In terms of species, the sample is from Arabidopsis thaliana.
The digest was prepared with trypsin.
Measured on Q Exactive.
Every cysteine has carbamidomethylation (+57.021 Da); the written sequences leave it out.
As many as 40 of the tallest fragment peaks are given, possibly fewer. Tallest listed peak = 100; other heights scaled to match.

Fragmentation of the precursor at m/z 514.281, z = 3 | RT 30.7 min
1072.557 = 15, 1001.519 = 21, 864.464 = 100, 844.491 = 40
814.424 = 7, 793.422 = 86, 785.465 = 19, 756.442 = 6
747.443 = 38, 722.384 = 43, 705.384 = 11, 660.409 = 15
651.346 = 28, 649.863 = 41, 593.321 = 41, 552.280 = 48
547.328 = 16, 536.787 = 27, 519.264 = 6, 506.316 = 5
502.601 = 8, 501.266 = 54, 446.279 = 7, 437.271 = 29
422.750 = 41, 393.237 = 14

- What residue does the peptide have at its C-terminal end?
  Arginine [R].

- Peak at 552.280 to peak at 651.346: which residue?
  Here the gap is 99.066, a match for valine (V) with its residue mass of 99.068.

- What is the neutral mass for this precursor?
  The neutral mass is 1539.821 Da, from (m/z − 1.00728) × 3.

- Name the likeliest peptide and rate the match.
  1. NQLLAHAAAVDVYR	99%

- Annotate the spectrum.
  552.280 → y4
651.346 → y5
722.384 → y6
793.422 → y7
864.464 → y8
1001.519 → y9
501.266 → y9²⁺
1072.557 → y10
536.787 → y10²⁺
593.321 → y11²⁺
649.863 → y12²⁺
705.384 → y13-NH3²⁺

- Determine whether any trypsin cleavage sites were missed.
  No, none.